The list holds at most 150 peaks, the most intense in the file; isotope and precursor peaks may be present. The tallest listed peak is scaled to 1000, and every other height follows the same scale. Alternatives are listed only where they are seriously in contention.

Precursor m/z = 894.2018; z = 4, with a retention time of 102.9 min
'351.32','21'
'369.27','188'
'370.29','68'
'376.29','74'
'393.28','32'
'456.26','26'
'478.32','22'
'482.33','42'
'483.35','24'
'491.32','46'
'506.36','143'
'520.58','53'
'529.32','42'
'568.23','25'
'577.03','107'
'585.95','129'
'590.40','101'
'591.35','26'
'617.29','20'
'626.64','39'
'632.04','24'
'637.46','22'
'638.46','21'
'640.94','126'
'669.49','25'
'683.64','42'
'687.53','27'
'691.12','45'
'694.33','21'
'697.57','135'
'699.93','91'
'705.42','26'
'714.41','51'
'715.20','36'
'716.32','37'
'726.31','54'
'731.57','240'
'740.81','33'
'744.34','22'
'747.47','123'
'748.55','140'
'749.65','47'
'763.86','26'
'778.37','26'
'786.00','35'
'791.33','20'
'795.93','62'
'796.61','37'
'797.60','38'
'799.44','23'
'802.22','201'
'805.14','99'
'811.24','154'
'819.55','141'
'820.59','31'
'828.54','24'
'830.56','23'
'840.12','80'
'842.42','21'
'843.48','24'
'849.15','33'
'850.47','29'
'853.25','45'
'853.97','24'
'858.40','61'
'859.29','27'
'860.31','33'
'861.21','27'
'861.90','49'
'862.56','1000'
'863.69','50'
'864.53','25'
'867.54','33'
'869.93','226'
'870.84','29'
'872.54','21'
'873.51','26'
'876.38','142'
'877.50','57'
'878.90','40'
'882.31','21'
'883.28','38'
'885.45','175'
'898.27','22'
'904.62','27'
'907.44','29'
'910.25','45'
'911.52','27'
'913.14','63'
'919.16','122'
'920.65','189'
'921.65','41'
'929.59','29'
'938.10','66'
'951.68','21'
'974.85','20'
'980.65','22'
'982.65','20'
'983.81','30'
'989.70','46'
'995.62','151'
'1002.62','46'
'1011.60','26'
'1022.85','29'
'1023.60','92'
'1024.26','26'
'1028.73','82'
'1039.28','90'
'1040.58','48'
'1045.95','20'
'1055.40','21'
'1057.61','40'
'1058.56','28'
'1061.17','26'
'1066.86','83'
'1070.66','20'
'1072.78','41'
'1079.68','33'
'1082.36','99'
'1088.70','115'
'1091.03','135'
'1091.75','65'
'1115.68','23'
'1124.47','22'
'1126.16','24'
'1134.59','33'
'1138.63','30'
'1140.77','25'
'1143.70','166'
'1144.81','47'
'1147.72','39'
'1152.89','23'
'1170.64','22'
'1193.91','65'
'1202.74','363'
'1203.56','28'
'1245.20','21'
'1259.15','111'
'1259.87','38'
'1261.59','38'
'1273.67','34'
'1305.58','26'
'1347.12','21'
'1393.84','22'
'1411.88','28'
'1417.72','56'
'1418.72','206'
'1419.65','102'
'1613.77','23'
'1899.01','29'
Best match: [TMT6plex]-YLPPQTVDHISQEHEGDLDLHTNDVDK[TMT6plex], confident
Chemical formula: C150[13C]8H243N39[15N]2O53 | Calculated mass: 3572.7789 Da | Error: -0.2 ppm | Intensity explained: 39% | Cleavages seen: 19 of 26 | Source protein: Brefeldin A-inhibited guanine nucleotide-exchange protein 1 (ARFGEF1, Q9Y6D6) | Position in protein: 248-274 | Precursor neutral mass: 3572.778 Da | Order not shown by the fragments: P3-Q5, S11-Q12, H14-D17, L18-D19
Fragment matches:
* 376.29 = y1
* 393.28 = b1
* 491.32 = y2
* 506.36 = b2
* 585.95 = y8^2
* 590.40 = y3
* 591.35 = y3 M+1
* 640.94 = b9^2
* 697.57 = b10^2
* 699.93 = y10^2
* 705.42 = y4
* 802.22 = b19^3
* 805.14 = b12^2
* 811.24 = y19^3
* 819.55 = y5
* 820.59 = y5 M+1
* 828.54 = b5
* 840.12 = b20^3
* 869.93 = b13^2
* 919.16 = y14^2
* 920.65 = y6
* 921.65 = y6 M+1
* 929.59 = b6
* 995.62 = b24^3
* 1023.60 = y25^3
* 1028.73 = b7
* 1057.61 = y7
* 1058.56 = y7 M+1
* 1082.36 = y17-H2O^2
* 1088.70 = b17^2
* 1091.03 = y17^2
* 1143.70 = b8
* 1144.81 = b8 M+1
* 1170.64 = y8
* 1202.74 = b19^2
* 1259.15 = b20^2
* 1393.84 = b10

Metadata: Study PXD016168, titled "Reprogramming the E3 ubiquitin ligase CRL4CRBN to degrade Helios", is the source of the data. Species of origin: Homo sapiens. The protein sample was treated with trypsin for digestion. Instrument used: Orbitrap Fusion Lumos. Fragmentation used: CID. The fragment scans are low resolution (about ±0.5 m/z).